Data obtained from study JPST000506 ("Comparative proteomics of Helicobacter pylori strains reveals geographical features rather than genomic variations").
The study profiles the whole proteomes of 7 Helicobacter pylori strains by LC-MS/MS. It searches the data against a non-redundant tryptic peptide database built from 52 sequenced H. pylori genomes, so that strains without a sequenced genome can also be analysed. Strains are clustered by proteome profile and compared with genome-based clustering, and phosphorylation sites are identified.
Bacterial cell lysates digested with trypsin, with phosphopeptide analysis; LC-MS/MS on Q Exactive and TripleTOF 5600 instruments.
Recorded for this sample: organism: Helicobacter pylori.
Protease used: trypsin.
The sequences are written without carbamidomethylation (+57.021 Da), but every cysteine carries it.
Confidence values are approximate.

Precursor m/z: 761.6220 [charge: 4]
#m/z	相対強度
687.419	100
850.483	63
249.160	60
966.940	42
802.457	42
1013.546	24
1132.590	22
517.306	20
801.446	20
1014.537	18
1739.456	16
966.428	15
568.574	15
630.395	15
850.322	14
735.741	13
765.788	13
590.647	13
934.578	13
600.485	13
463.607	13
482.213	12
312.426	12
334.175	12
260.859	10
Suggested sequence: MRIEHDFIGQMEISDEVYYGIQTLR 90%
Share of listed intensity explained: 41%
Bonds covered: 7 of 24
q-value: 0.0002
Source protein: Aspartate ammonia-lyase (aspA, P56149)
Location: 1-25
Assigned peaks: 687.419: y6+, 850.483: y7+, 1013.546: y8+, 517.306: y4+, 966.428: b16++, 630.395: y5+, 334.175: b5++